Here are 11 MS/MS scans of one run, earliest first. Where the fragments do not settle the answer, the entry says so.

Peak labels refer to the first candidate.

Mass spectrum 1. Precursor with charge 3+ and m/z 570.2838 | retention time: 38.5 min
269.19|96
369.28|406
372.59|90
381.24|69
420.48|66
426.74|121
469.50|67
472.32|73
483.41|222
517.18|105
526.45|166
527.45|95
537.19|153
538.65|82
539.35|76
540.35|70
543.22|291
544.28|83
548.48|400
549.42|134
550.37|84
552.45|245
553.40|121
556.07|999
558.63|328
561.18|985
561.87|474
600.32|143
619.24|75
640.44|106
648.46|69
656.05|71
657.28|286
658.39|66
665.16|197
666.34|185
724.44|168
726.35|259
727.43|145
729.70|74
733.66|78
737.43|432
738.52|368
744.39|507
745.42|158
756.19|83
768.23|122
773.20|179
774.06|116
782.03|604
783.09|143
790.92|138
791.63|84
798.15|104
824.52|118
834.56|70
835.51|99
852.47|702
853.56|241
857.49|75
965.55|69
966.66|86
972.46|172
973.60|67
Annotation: 381.24 -> y3 +FSK; 537.19 -> y4 +R; 269.19 -> y4(2+); 666.34 -> y5 +E; 737.43 -> y6 +A; 369.28 -> y6(2+); 852.47 -> y7 +D; 426.74 -> y7(2+); 965.55 -> y8 +L; 483.41 -> y8(2+); 619.24 -> y12(2+); 472.32 -> b4; 543.22 -> b5 +A; 600.32 -> b6 +G; 657.28 -> b7 +G; 744.39 -> b8 +S; 372.59 -> b8(2+); 857.49 -> b9 +L; 972.46 -> b10 +D; 665.16 -> b13(2+) +AER; 782.03 -> b15(2+) +FS; 648.46 -> y5-18; 834.56 -> y7-18; 726.35 -> b8-18; 544.28 -> b5 13C; 658.39 -> b7 13C; 727.43 -> b8-18 13C; 745.42 -> b8 13C; 853.56 -> y7 13C; 973.60 -> b10 13C
ID: (+43.01)-RNASAGGSLDAERFSK (medium, 75%) or something unlisted (very low, 25%)

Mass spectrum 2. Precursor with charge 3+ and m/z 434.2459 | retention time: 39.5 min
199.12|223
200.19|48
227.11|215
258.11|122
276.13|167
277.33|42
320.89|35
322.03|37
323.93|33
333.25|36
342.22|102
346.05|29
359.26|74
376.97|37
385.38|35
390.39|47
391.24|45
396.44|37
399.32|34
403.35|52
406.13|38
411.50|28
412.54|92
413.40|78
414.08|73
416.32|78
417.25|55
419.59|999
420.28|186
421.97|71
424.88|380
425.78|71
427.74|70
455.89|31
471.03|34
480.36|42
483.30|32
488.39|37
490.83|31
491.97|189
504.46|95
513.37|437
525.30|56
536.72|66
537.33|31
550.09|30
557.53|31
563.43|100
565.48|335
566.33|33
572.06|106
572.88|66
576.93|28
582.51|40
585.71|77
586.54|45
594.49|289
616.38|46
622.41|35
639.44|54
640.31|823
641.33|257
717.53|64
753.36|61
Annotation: 276.13 -> y2 +EK; 342.22 -> b3 +(+43.01)-LGK; 513.37 -> b9(2+); 258.11 -> y2-18; 504.46 -> y4 or b9-18(2+)
ID: (+43.01)-LGKERGLIDEK (low, 60%) or LGK(+43.01)ERGLIDEK (very low, 25%)
The peaks do not settle the modification site.
Source protein: Aspartate--tRNA(Asp/Asn) ligase (aspS, O32038)

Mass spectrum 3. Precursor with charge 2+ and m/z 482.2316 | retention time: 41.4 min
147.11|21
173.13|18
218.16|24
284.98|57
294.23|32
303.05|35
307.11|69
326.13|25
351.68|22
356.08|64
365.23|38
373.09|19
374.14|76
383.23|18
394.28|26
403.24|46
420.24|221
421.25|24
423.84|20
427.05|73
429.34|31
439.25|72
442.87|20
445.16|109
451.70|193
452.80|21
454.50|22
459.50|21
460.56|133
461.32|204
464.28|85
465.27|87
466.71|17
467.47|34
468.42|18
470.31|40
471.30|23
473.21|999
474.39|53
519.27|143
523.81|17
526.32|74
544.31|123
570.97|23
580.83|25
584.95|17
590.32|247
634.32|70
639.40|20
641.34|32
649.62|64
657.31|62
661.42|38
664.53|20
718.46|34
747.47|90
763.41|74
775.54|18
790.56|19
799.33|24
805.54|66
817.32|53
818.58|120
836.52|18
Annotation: 147.11 -> y1 +K; 307.11 -> y2 +C(+57.02); 420.24 -> y3 +I; 519.27 -> y4 +V; 590.32 -> y5 +A; 661.42 -> y6 +A; 718.46 -> y7 +G; 805.54 -> y8 +S; 303.05 -> b3 +(+43.01)-DSG; 374.14 -> b4 +A; 445.16 -> b5 +A; 544.31 -> b6 +V; 657.31 -> b7 +I; 817.32 -> b8 +C(+57.02); 284.98 -> b3-18; 356.08 -> b4-18; 526.32 -> b6-18; 799.33 -> b8-18; 218.16 -> a2; 473.21 -> precursor-18(2+); 421.25 -> y3 13C
ID: (+43.01)-DSGAAVIC(+57.02)K (fairly high, 85%) or something unlisted (very low, 15%)
Calculated mass: 962.4491 Da
Precursor error: -0.5 ppm
Bonds covered: 8 of 8
Source protein: DNA-directed RNA polymerase subunit beta (rpoB, P37870)
Residues whose order the peaks leave open: none

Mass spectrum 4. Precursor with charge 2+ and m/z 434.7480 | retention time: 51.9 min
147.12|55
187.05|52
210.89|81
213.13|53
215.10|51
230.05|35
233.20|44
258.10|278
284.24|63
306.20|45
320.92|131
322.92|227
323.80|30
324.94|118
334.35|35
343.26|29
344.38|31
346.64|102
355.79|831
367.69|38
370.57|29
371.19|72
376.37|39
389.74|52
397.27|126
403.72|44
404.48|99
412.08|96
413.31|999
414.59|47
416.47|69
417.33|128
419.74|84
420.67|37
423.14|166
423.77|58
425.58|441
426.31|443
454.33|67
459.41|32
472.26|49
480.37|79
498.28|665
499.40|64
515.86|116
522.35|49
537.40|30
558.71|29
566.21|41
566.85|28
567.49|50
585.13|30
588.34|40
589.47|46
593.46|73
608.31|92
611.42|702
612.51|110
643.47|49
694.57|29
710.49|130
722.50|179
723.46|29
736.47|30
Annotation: 147.12 -> y1 +K; 284.24 -> y2 +H; 397.27 -> y3 +I; 498.28 -> y4 +T; 611.42 -> y5 +L; 710.49 -> y6 +V; 355.79 -> y6(2+); 258.10 -> b2 +(+43.01)-DV; 371.19 -> b3 +L; 472.26 -> b4 +T; 722.50 -> b6 +IH; 480.37 -> y4-18; 593.46 -> y5-18; 454.33 -> b4-18; 230.05 -> a2; 343.26 -> a3; 425.58 -> precursor-18(2+); 499.40 -> y4 13C; 612.51 -> y5 13C; 723.46 -> b6 13C
ID: (+43.01)-DVLTIHK (medium, 80%) or something unlisted (very low, 20%)

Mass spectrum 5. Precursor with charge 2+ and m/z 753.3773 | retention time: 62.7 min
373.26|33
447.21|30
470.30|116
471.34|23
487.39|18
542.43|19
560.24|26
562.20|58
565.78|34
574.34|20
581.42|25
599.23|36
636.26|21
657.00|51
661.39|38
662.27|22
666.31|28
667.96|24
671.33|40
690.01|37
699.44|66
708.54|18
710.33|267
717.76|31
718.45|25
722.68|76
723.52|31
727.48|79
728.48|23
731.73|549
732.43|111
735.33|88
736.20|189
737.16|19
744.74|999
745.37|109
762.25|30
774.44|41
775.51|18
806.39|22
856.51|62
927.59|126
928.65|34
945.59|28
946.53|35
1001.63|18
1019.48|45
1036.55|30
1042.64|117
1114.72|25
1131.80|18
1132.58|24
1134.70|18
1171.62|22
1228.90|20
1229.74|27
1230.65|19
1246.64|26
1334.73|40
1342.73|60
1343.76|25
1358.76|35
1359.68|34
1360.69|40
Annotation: 373.26 -> y3 +LLK; 470.30 -> y4 +P; 727.48 -> y6 +QE; 856.51 -> y7 +E; 927.59 -> y8 +A; 1042.64 -> y9 +D; 1171.62 -> y10 +E; 1334.73 -> y11 +Y; 667.96 -> y11(2+); 1036.55 -> b8; 1246.64 -> b10 +PL; 1359.68 -> b11 +L; 581.42 -> y5-18; 710.33 -> y6-17; 447.21 -> b3-17; 562.20 -> b4-17; 762.25 -> b6-17; 1019.48 -> b8-17; 1342.73 -> b11-17; 744.74 -> precursor-18(2+); 471.34 -> y4 13C; 728.48 -> y6 13C; 928.65 -> y8 13C; 1343.76 -> b11-17 13C
ID: (+43.01)-KYEDAEQEPLLK (fairly high, 85%) or something unlisted (very low, 15%)
Calculated mass: 1504.7409 Da
Precursor error: -0.6 ppm
Bonds covered: 10 of 11
Source protein: Teichoic acid poly(glycerol phosphate) polymerase (tagF, P13485)
Residues whose order the peaks leave open: Q7-E8

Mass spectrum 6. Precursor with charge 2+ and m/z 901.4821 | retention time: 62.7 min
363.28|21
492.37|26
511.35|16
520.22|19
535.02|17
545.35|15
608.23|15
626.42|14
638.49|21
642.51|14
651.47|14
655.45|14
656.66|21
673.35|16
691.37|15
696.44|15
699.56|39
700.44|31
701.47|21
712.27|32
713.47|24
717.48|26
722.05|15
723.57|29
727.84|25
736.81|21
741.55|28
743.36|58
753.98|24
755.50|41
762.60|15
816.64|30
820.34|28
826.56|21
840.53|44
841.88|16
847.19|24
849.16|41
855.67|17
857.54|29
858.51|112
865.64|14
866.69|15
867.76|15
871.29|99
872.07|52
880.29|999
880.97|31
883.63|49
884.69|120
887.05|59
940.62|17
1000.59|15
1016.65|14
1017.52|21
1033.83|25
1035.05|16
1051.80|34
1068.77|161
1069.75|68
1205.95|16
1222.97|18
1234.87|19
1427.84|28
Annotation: 743.36 -> y6; 858.51 -> y7 +D; 1068.77 -> y9 +PL; 363.28 -> b3 +FNT; 492.37 -> b4 +E; 840.53 -> y7-18; 717.48 -> b6-17; 1069.75 -> y9 13C
ID: FNTEAK(+43.01)PLDNVNIRK (very low, 25%) or (+43.01)-FNTEAKPLDNVNIRK (very low, 15%) or something unlisted (low, 60%)
The peaks do not settle the modification site.

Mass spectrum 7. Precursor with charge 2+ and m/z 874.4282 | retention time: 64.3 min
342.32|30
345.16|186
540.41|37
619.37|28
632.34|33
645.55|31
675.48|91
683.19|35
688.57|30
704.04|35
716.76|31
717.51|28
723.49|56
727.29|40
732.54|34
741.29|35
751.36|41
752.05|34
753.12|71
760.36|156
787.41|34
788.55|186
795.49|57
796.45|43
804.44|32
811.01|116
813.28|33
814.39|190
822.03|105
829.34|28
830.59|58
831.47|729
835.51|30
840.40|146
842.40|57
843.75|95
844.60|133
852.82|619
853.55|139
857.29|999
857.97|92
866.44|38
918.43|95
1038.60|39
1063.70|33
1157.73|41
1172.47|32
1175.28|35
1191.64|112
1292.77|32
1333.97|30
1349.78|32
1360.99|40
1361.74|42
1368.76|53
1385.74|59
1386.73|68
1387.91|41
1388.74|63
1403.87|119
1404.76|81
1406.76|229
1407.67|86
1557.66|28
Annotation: 345.16 -> y3 +PTK; 675.48 -> y6 +GC(+57.02)I; 804.44 -> y7 +E; 918.43 -> y8 +N; 1191.64 -> y10 +C(+57.02)L; 1292.77 -> y11 +T; 1349.78 -> y12 +G; 1406.76 -> y13 +G; 704.04 -> y13(2+); 760.36 -> y14(2+) +L; 342.32 -> b3 +(+43.01)-GKL; 717.51 -> b7; 830.59 -> b8 +L; 1403.87 -> b13; 787.41 -> y7-17; 1388.74 -> y13-18; 540.41 -> b6-17; 1385.74 -> b13-18; 1386.73 -> b13-17; 1387.91 -> b13-17 13C; 1404.76 -> b13 13C; 1407.67 -> y13 13C
ID: (+43.01)-GKLGGTC(+57.02)LNEGC(+57.02)IPTK (fairly high, 85%) or something unlisted (very low, 15%)
Calculated mass: 1746.8393 Da
Precursor error: +1.5 ppm
Bonds covered: 10 of 15
Source protein: Dihydrolipoyl dehydrogenase (acoL, O34324)
Residues whose order the peaks leave open: G1-K2, G11-I13, P14-K16

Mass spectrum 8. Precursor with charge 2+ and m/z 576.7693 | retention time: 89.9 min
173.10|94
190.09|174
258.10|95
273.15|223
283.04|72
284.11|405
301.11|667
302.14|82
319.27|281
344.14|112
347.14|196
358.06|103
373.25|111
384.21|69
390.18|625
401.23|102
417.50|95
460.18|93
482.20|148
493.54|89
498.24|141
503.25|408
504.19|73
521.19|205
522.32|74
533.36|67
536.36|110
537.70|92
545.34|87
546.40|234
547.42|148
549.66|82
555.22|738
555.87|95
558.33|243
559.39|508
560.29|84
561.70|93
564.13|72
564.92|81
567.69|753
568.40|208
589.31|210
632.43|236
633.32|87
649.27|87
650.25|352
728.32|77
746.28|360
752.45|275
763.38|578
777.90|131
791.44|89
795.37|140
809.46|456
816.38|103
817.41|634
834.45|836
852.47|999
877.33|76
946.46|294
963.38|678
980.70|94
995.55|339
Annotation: no assignments
ID: unidentified

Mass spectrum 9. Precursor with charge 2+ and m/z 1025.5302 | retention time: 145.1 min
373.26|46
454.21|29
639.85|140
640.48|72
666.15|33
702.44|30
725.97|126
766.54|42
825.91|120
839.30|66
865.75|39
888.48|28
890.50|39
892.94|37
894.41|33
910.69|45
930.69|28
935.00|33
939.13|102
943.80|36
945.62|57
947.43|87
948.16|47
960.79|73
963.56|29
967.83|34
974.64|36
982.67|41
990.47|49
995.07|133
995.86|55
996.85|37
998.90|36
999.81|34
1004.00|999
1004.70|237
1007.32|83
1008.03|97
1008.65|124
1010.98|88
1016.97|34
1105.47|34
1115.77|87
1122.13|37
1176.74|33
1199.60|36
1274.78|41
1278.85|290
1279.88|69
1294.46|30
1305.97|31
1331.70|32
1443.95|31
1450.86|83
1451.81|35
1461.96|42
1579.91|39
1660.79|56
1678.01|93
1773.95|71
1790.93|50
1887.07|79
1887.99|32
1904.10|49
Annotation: 373.26 -> y3 +LIK; 702.44 -> y6 +LSE; 945.62 -> y8 +SR; 1115.77 -> y10 +GL; 1278.85 -> y11 +Y; 639.85 -> y11(2+); 1450.86 -> y13 +GD; 725.97 -> y13(2+); 1579.91 -> y14 +E; 825.91 -> y15(2+) +A; 890.50 -> y16(2+) +E; 947.43 -> y17(2+) +N; 1105.47 -> b10; 1678.01 -> b15; 1790.93 -> b16 +L; 1904.10 -> b17 +I; 454.21 -> b4-17; 1331.70 -> b12-17; 1660.79 -> b15-17; 1773.95 -> b16-17; 1887.07 -> b17-17; 1279.88 -> y11 13C; 1451.81 -> y13 13C; 1887.99 -> b17-17 13C
ID: (+43.01)-INEAEGDYGLSRLSELIK (fairly high, 85%) or something unlisted (very low, 15%)
Calculated mass: 2049.0378 Da
Precursor error: +3.9 ppm
Bonds covered: 12 of 17
Source protein: Putative pre-16S rRNA nuclease (yrrK, O34634)
Residues whose order the peaks leave open: G6-D7, G9-L10, S11-R12, L13-E15

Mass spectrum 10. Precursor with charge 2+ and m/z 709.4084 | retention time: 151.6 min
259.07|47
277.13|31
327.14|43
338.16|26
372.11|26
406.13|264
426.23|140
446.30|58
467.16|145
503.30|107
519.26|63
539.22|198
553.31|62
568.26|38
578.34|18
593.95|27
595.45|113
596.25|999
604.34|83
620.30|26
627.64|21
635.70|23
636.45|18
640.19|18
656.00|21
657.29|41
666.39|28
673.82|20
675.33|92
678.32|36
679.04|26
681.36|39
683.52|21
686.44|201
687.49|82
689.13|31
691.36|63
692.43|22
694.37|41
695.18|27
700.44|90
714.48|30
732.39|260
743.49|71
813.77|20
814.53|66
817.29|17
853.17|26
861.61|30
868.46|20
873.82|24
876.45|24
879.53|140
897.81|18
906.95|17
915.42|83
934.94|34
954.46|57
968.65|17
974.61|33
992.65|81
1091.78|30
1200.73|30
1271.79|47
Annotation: 446.30 -> y4; 503.30 -> y5 +G; 604.34 -> y6 +T; 675.33 -> y7 +A; 338.16 -> y7(2+); 732.39 -> y8 +G; 879.53 -> y9 +F; 992.65 -> y10 +I; 327.14 -> b3 +(+43.01)-AVI; 426.23 -> b4 +V; 539.22 -> b5 +I; 686.44 -> b6 +F; 743.49 -> b7 +G; 814.53 -> b8 +A; 915.42 -> b9 +T; 1200.73 -> b12 +GDL; 1271.79 -> b13 +A; 657.29 -> y7-18; 714.48 -> y8-18; 974.61 -> y10-18; 700.44 -> precursor-18(2+); 687.49 -> b6 13C
ID: (+43.01)-AVIVIFGATGDLAK (fairly high, 85%) or something unlisted (very low, 15%)
Calculated mass: 1416.7977 Da
Precursor error: +3.2 ppm
Bonds covered: 10 of 13
Source protein: Glucose-6-phosphate 1-dehydrogenase (zwf, P54547)
Residues whose order the peaks leave open: A1-I3, D11-L12

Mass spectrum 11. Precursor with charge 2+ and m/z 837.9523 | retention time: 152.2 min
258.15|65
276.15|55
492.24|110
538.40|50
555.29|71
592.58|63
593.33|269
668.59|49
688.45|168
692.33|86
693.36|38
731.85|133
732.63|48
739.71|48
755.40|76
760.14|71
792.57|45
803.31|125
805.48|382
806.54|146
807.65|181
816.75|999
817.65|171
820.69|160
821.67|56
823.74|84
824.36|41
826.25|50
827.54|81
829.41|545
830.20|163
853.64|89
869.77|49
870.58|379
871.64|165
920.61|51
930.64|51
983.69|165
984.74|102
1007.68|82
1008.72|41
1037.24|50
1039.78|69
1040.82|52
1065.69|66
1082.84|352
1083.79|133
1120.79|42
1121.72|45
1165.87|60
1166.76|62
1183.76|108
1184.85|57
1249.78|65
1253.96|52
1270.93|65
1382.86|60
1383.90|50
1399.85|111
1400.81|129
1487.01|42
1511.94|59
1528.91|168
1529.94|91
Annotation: 276.15 -> y2 +EK; 492.24 -> y4 +SE; 593.33 -> y5 +T; 692.33 -> y6 +V; 805.48 -> y7 +L; 920.61 -> y8 +D; 1007.68 -> y9 +S; 1120.79 -> y10 +I; 1249.78 -> y11 +E; 760.14 -> y13(2+) +LR; 555.29 -> b4; 668.59 -> b5 +I; 755.40 -> b6 +S; 870.58 -> b7 +D; 983.69 -> b8 +L; 1082.84 -> b9 +V; 1183.76 -> b10 +T; 1270.93 -> b11 +S; 1399.85 -> b12 +E; 1528.91 -> b13 +E; 258.15 -> y2-18; 538.40 -> b4-17; 1065.69 -> b9-17; 1165.87 -> b10-18; 1166.76 -> b10-17; 1382.86 -> b12-17; 1511.94 -> b13-17; 829.41 -> precursor-18(2+); 693.36 -> y6 13C; 806.54 -> y7 13C; 871.64 -> b7 13C; 984.74 -> b8 13C; 1008.72 -> y9 13C; 1083.79 -> b9 13C; 1184.85 -> b10 13C; 1383.90 -> b12-17 13C; 1529.94 -> b13 13C
ID: (+43.01)-ILREISDLVTSEEK (fairly high, 90%)
Calculated mass: 1673.8836 Da
Precursor error: +3.9 ppm
Bonds covered: 12 of 13
Source protein: Septation ring formation regulator EzrA (ezrA, O34894)
Residues whose order the peaks leave open: L2-R3

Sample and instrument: Taxonomy: Bacillus subtilis subsp. subtilis str. 168. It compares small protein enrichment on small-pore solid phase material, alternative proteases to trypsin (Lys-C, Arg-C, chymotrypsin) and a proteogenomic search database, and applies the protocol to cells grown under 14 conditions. The sample: strain: 168 trp+; material: cells; extract: Lys-C digest; method: LTQ Orbitrap Elite, CID. The peptides result from digestion with trypsin. Fragmentation: CID. Low-resolution MS/MS; allow 0.5 m/z on fragment masses.